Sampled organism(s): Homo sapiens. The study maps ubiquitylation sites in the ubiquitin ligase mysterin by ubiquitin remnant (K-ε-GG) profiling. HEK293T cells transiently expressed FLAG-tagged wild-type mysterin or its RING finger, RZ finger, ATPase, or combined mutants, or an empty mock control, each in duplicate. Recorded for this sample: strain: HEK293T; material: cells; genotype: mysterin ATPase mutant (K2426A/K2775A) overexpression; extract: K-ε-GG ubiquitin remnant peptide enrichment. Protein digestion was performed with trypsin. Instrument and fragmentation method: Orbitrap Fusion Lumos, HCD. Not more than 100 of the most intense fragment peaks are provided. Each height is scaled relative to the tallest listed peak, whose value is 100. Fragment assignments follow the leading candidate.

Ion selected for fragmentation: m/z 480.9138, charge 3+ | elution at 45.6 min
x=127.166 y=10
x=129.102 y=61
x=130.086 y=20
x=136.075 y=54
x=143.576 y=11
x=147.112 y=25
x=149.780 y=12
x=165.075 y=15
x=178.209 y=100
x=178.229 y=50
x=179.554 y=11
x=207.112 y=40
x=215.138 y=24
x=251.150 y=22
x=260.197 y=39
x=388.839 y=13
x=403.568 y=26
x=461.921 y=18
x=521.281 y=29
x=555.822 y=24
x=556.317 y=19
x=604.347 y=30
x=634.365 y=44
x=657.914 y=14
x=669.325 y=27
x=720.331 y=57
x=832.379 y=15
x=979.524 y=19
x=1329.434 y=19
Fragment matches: 147.11 -> y1 +K, 720.33 -> y6, 251.15 -> b2 +LH, 521.28 -> b5 +VGN, 634.37 -> b6 +I, 129.10 -> y1-H2O, 130.09 -> y1-NH3
ID: LHVGNISPTC[Carbamidomethyl]TNK [good, 90%]
Elemental formula: C60H101N19O20S | Matched intensity: 30% | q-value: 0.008 | Source protein: RNA-binding protein 4 (RBM4, Q9BWF3) | Residues: 80-92 | Organism: Homo sapiens | Measured neutral mass: 1439.720 Da | Residues the ladder does not order: L1-H2, V3-N5, P8-N12